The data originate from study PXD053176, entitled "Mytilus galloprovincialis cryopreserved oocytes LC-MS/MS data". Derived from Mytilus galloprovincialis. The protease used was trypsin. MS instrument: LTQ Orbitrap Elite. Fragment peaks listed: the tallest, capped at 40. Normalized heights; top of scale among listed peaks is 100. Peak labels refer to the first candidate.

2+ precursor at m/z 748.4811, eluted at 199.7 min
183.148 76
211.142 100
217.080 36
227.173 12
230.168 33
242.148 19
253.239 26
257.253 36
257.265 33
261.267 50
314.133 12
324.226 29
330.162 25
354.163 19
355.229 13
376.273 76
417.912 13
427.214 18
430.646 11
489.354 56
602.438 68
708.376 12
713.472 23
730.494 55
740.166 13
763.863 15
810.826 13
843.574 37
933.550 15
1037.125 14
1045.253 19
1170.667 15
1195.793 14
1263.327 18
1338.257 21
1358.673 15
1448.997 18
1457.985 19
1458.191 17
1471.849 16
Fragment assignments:
m/z 217.08: b2
m/z 230.17: tag ion
m/z 324.23: internal LPL
m/z 330.16: b3
m/z 355.23: internal LLQ
m/z 376.27: y1
m/z 427.21: b4
m/z 489.35: y2
m/z 602.44: y3
m/z 713.47: y4-NH3
m/z 730.49: y4
m/z 843.57: y5
Plausible peptides:
1. TDLPLLLQLLK[+229.1629] (prob. 0.99)
Formula: C68[13C]4H127N14[15N]O18; Mass error: -7.5 ppm; Backbone bonds with an ion: 8 of 10; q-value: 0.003; Species: Mytilus galloprovincialis